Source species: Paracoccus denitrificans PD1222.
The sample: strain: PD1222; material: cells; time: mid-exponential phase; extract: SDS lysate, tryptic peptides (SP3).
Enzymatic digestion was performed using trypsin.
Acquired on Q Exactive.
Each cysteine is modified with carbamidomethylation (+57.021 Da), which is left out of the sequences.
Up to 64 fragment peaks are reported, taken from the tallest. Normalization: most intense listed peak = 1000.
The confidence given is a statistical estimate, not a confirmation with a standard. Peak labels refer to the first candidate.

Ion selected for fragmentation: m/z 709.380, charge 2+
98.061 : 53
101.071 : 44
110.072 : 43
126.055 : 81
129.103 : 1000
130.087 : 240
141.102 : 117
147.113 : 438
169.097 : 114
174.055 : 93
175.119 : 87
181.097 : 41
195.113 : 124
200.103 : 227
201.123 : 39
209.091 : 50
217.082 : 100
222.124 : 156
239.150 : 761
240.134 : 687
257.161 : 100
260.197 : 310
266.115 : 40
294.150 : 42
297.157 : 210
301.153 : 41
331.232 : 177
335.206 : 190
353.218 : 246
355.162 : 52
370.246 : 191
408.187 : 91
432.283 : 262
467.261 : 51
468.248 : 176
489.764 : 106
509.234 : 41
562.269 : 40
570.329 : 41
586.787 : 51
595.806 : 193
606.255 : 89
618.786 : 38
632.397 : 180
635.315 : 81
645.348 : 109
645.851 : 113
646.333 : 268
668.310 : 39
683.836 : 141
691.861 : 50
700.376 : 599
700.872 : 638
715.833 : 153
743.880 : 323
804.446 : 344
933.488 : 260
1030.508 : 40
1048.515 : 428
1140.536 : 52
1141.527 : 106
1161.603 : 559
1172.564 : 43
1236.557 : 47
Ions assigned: a1 101.071, y1-18 129.103, y1-17 130.087, y1 147.113, internal TV 201.123, internal DT 217.082, b2-18 239.150, b2-17 240.134, b2 257.161, y2 260.197, y3 331.232, b3-17 353.218, b3 370.246, y4 432.283, b4-18 467.261, b4-17 468.248, y6 632.397, y12^2 645.348, y12^2+i 645.851, precursor-18^2 700.376, precursor-17^2 700.872, y8 804.446, y9 933.488, y10-18 1030.508, y10 1048.515, b11-17 1141.527, y11 1161.603
Candidates, best first:
  QKLDEGDTVTALK (prob. 0.99)
Modifications: none
Chemical formula: C60H104N16O23
Intensity explained: 69%
Backbone bonds with an ion: 10 of 12
Taxon: Paracoccus denitrificans
Precursor neutral mass: 1416.745 Da
Stretches of unproven order: G6-D7, T8-V9